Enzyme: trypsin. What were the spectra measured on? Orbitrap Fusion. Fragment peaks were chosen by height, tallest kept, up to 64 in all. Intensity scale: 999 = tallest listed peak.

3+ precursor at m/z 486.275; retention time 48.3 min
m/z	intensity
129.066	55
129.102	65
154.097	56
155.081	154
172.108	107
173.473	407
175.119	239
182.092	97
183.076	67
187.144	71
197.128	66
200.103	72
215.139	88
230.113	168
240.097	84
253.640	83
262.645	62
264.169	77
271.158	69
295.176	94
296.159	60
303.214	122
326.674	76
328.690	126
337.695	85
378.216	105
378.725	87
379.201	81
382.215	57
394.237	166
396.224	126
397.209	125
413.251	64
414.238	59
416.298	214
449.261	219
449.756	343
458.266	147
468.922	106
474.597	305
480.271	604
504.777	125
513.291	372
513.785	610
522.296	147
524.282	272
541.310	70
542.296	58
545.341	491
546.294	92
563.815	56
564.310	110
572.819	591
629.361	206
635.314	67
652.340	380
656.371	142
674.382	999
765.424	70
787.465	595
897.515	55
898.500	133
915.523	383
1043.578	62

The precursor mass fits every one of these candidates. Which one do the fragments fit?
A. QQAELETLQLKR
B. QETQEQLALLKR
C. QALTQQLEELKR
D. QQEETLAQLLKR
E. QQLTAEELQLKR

Select C (QALTQQLEELKR). Matched b and y ions by option: 3 for A, 3 for B, 17 for C, 3 for D and 6 for E.

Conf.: almost certain, 99%
Peak labels:
172.11  a2
175.12  y1
182.09  b2-H2O
183.08  b2-NH3
187.14  internal LT-CO
197.13  internal LT-H2O
200.10  b2
215.14  internal LT
230.11  internal TQ
264.17  y4-H2O^2
295.18  b3-H2O
296.16  b3-NH3
303.21  y2
328.69  y5-H2O^2
337.70  y5^2
382.22  y9^3
394.24  y6^2
396.22  b4-H2O
397.21  b4-NH3
414.24  b4
416.30  y3
449.26  y7-H2O^2
449.76  y7-NH3^2
458.27  y7^2
480.27  precursor-H2O^3
513.29  y8-H2O^2
513.79  y8-NH3^2
522.30  y8^2
524.28  b5-H2O
542.30  b5
545.34  y4
563.82  y9-H2O^2
564.31  y9-NH3^2
572.82  y9^2
629.36  y10^2
652.34  b6-H2O
656.37  y5-H2O
674.38  y5
765.42  b7-H2O
787.47  y6
897.52  y7-H2O
898.50  y7-NH3
915.52  y7
1043.58  y8